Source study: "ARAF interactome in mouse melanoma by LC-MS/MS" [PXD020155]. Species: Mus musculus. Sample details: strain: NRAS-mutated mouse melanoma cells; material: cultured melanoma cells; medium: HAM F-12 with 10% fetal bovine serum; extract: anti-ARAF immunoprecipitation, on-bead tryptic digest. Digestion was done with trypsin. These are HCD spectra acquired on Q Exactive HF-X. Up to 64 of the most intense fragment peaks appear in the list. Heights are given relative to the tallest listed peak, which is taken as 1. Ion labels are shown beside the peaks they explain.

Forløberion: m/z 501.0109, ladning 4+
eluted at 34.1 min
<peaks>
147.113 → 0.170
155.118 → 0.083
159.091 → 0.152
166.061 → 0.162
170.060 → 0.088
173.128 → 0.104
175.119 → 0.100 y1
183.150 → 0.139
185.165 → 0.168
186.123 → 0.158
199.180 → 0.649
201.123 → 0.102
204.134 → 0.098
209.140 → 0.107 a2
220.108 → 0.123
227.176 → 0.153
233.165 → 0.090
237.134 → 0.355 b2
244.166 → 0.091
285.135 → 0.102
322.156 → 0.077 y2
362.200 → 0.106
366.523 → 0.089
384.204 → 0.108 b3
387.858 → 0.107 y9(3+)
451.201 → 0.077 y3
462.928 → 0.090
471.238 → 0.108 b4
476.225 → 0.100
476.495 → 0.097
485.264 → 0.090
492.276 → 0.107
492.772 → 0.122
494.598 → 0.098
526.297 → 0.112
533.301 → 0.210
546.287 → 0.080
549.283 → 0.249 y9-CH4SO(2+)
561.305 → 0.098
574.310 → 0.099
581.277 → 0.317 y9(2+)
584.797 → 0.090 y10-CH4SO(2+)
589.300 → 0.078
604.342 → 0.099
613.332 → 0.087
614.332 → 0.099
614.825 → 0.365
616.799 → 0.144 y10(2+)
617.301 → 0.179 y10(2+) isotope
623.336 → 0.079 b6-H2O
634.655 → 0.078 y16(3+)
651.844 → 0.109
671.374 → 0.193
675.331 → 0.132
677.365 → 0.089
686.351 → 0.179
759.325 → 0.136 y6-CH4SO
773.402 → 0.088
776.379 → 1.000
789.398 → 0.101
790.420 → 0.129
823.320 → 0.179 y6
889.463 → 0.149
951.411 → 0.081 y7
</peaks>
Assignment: VHFSIGKAPLKDEQEM[+15.9949]R
Match confidence: confident, 99%
Explained intensity: 27%; Cleavages seen: 11 of 16; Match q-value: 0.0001; Source protein: E3 ubiquitin-protein ligase MYCBP2 (Mycbp2, Q7TPH6); Residues: 3039-3055; Residues the ladder does not order: I5-K7, P9-L10, D12-Q14
Probable co-eluting peptide: LITEDVQGK (2+, m/z 501.78): y1 147.11, y2 204.13, b2 227.18, y5 546.29, y6 675.33, y7 776.38, y8 889.46